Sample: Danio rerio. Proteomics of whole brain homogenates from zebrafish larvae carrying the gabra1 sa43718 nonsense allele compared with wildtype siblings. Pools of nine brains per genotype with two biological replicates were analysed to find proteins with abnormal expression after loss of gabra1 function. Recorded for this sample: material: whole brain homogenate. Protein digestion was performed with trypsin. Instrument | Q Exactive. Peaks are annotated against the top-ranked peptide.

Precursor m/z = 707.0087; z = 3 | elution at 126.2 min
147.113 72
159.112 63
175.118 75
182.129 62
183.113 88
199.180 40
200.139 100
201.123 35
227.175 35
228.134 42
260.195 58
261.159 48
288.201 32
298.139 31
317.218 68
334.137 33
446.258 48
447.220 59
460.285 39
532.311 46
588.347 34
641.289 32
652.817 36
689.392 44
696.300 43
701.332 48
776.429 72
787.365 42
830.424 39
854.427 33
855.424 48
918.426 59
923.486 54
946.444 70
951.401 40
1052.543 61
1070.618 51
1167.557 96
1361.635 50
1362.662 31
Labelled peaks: 175.118 y1+ +R, 460.285 y4+ +TLA, 588.347 y5+ +Q, 689.392 y6+ +T, 776.429 y7+ +S, 923.486 y8+ +F, 1052.543 y9+ +E, 1167.557 y10+ +D, 652.817 y11++ +H, 1361.635 y12+ +G, 946.444 y17++, 228.134 b2+ +QV, 298.139 b3-NH3+, 641.289 b6-H2O+, 200.139 a2+, 701.332 precursor-NH3+++
Top hit: QVSSQEVGHDEFSTQTLAR (99%)
Modified residues: none | Chemical formula: C88H139N27O34 | Theoretical neutral mass: 2117.9978 Da | Bonds covered: 11 of 18 | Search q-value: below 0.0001